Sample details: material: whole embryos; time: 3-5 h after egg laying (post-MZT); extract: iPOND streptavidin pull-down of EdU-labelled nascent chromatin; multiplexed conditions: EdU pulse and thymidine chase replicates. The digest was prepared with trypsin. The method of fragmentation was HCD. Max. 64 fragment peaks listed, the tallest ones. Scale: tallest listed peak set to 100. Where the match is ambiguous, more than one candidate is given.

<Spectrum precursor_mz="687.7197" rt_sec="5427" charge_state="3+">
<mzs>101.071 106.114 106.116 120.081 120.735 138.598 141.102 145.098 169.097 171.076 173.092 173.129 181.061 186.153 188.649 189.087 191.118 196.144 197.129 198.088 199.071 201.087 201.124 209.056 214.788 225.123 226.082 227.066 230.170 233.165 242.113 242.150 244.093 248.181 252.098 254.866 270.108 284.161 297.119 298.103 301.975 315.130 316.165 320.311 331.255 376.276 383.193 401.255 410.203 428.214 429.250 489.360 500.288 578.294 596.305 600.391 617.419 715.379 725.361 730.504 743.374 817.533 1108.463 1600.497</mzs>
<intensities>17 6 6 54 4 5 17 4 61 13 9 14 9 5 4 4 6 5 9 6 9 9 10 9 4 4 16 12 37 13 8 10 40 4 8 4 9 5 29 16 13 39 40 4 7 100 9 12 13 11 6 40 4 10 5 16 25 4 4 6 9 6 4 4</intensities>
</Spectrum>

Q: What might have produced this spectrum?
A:
1) QDALPAFISTAESLQIK(tmt) | 0.99

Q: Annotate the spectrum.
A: 101.071 a1; 120.081 imm F; 141.102 internal-PA-CO; 145.098 internal-TA-CO; 169.097 internal-PA; 171.076 internal-ST-H2O; 173.092 internal-TA; 173.129 internal-IS-CO; 189.087 internal-ST; 201.087 internal-AE; 201.124 internal-IS; 226.082 b2-H2O; 227.066 b2-NH3; 230.170 intact tag; 242.150 internal-LQ; 244.093 b2; 297.119 b3-H2O; 298.103 b3-NH3; 315.130 b3; 316.165 internal-PAF; 376.276 y1; 410.203 b4-H2O; 428.214 b4; 429.250 internal-LPAF; 489.360 y2; 578.294 b6-H2O; 596.305 b6; 600.391 y3-NH3; 617.419 y3; 715.379 a7; 725.361 b7-H2O; 730.504 y4; 743.374 b7; 817.533 y5